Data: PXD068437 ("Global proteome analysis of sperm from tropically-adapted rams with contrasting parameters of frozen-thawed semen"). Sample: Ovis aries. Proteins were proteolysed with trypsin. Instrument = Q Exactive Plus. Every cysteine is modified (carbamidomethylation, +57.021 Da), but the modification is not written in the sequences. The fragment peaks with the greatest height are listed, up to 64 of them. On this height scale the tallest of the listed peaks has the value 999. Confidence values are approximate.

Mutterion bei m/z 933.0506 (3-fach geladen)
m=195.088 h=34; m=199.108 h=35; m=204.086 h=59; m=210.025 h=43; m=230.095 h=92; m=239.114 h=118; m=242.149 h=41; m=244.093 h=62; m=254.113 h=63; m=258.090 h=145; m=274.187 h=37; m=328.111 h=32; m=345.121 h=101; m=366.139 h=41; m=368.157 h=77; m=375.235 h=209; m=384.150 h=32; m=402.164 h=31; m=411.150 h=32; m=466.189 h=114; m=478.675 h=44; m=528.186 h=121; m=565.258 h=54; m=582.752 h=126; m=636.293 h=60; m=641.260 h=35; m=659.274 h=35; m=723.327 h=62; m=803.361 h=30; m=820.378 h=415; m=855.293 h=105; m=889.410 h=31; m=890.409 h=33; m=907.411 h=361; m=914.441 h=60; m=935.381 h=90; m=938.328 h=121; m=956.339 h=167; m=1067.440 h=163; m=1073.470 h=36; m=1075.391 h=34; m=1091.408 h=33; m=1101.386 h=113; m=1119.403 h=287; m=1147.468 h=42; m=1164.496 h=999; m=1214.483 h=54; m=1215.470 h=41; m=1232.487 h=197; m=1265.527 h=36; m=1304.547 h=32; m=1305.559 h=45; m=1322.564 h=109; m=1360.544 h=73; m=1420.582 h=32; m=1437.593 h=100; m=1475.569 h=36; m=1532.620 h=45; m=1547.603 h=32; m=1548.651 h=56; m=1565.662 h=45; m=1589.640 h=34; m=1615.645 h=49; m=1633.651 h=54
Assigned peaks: 466.19 y3, 565.26 y4, 636.29 y5, 723.33 y6, 820.38 y7, 907.41 y8, 1067.44 y9, 1164.50 y10, 582.75 y10²⁺, 1322.56 y12, 1437.59 y13, 1565.66 y14, 239.11 b2, 368.16 b3, 528.19 b4, 855.29 b7, 956.34 b8, 478.68 b8²⁺, 1119.40 b9, 1232.49 b10, 1360.54 b11, 1475.57 b12, 1633.65 b14, 803.36 y7-NH3, 889.41 y8-H2O, 1147.47 y10-NH3, 1304.55 y12-H2O, 938.33 b8-H2O, 1101.39 b9-H2O, 1214.48 b10-H2O, 1615.65 b14-H2O, 1091.41 a9, 199.11 internal TP, 230.10 internal CP-CO, 242.15 internal IQ, 244.09 internal QD, 258.09 internal CP, 328.11 internal PDD, 345.12 internal PCS, 402.16 internal QDGT, 890.41 y8-H2O 13C, 1305.56 y12-H2O 13C
Proposed sequence: THECPDDTYIQDGTPCSPSAVCMR [0.99]
Theoretical neutral mass: 2796.1248 Da; Bond coverage: 17 of 23; Order not fixed by the main ion series: T1-H2, P5-D7, G13-T14, C22-R24